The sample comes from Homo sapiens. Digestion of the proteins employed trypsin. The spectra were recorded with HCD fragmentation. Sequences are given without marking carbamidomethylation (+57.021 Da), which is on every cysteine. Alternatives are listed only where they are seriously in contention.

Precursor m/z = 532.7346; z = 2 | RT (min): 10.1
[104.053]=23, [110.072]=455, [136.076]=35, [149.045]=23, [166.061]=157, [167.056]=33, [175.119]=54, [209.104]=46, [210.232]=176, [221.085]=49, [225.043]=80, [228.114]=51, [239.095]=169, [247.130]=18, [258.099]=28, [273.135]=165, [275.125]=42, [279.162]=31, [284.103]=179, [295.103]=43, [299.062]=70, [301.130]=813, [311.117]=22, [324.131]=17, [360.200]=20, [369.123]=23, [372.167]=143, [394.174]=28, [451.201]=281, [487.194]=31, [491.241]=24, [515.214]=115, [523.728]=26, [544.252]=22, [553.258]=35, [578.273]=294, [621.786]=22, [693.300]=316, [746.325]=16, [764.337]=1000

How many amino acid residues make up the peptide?
Number of residues: 9.

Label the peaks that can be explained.
immonium M (104.053), immonium H (110.072), immonium Y (136.076), y1 (175.119), internal-HA (209.104), a2 (273.135), b2 (301.130), internal-HAN[+0.9840] (324.131), y3 (360.200), b3 (372.167), y8²⁺ (451.201), b4 (487.194), y4 (491.241), precursor-H2O²⁺ (523.728), y5 (578.273), y6 (693.300), y7-H2O (746.325), y7 (764.337)

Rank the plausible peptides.
YHAN[+0.9840]SMGQR
Reliability: confident, 99%
Not ruled out: nothing close

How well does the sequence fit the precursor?
The error is +3.9 ppm relative to the theoretical m/z of 532.7325.